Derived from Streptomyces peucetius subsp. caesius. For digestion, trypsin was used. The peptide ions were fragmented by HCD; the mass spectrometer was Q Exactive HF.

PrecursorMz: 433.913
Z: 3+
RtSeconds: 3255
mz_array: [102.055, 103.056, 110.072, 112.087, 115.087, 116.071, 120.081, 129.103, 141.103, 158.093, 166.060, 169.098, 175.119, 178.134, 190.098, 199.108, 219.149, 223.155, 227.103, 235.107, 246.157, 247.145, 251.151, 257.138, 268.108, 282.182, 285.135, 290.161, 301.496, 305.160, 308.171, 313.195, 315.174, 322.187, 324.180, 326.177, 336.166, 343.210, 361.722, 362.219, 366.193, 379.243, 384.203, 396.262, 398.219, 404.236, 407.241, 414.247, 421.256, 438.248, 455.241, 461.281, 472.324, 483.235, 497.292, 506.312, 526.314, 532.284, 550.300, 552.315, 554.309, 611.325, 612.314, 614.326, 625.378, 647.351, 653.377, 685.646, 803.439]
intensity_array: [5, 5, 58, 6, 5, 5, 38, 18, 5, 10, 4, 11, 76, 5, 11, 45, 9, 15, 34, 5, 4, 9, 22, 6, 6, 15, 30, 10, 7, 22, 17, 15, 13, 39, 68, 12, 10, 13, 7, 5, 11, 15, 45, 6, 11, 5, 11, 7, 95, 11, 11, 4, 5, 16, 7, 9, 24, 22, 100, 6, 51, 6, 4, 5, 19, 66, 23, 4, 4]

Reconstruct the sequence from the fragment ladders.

Charge 3+ and m/z 433.913 put the neutral mass of the precursor at 1298.717 Da.

y ladder, starting at 19.018 for water plus a proton, read from the C-terminus:
y1 175.119: +156.101 = R
y2 322.187: +147.068 = F
y3 421.256: +99.069 = V
y4 550.300: +129.044 = E
y5 647.351: +97.051 = P
y 803.439: +156.088 = a gap (could be R, or G + V, in either order)
How far from the last y ion to MH+? 496.29 = a gap, left open

b series, N-terminal end first, starting from the mass of a proton (1.007):
b2 247.145: +246.138 = a gap (could be F + V, in either order)
b3 384.203: +137.058 = H
b4 497.292: +113.089 = L/I
b5 554.309: +57.017 = G
b6 653.377: +99.068 = V

That gives {246.138}HLGVPEVFR; these steps do not settle the rest. L = Leu or Ile.

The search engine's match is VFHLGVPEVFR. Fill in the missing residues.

The gap of 246.138 is VF, calculated 246.137.
Calculated mass 1298.714 Da; observed 1298.717 Da.

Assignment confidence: 99%
Peak assignments:
102.055,imm E
110.072,imm H
112.087,imm R-NH3
120.081,imm F
158.093,y1-NH3+
175.119,y1+
199.108,internal-PE-CO
219.149,a2+
223.155,internal-HL-CO
227.103,internal-PE
247.145,b2+
251.151,internal-HL
257.138,internal-FH-CO
285.135,internal-FH
305.160,y2-NH3+
308.171,internal-HLG
315.174,y5-H2O++
322.187,y2+
324.180,y5++
366.193,b3-H2O+
384.203,b3+
398.219,internal-FHL
407.241,internal-HLGV
421.256,y3+
455.241,internal-FHLG
497.292,b4+
526.314,a5+
532.284,y4-H2O+
550.300,y4+
554.309,b5+
625.378,a6+
647.351,y5+
653.377,b6+
803.439,y7+